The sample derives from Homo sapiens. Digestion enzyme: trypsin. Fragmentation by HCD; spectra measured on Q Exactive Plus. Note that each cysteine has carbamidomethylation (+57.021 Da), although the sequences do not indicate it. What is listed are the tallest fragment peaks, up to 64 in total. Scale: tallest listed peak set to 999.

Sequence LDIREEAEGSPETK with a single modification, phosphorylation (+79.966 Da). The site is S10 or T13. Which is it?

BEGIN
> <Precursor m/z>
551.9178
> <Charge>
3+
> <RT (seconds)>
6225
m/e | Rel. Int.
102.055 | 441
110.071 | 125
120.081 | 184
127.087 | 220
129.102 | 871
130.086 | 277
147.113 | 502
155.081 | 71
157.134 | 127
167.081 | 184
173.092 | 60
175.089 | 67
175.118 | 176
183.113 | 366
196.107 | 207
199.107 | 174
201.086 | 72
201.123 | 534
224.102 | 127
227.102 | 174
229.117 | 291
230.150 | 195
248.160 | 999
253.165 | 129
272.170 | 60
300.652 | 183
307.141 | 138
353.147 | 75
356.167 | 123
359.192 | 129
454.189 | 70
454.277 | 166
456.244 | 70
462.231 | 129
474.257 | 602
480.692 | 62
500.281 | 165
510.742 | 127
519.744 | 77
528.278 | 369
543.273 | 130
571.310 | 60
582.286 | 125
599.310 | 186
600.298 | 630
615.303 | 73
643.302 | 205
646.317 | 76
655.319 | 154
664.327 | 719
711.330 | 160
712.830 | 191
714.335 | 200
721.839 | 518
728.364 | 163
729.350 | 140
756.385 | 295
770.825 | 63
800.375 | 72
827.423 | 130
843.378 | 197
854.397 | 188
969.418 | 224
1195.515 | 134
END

S10, not T13, is consistent with y2 at 248.160 and y4 at 474.257. Modification site S10, peptide LDIREEAEGS(ph)PETK.

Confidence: 0.99
Peak identities: 102.055 = imm(E), 129.102 = y1-H2O, 130.086 = y1-NH3, 147.113 = y1, 173.092 = internal-EA-CO, 199.107 = internal-PE-CO, 201.086 = internal-EA, 201.123 = a2, 227.102 = internal-PE, 229.117 = b2, 230.150 = y2-H2O, 248.160 = y2, 300.652 = y6-H3PO4 2+, 359.192 = y3-H2O, 456.244 = y4-H2O, 474.257 = y4, 528.278 = internal-IREE, 543.273 = y5-H3PO4, 600.298 = y6-H3PO4, 664.327 = y12-H3PO4 2+, 721.839 = y13-H3PO4 2+, 729.350 = y7-H3PO4, 756.385 = b6, 770.825 = y13 2+, 800.375 = y8-H3PO4, 827.423 = b7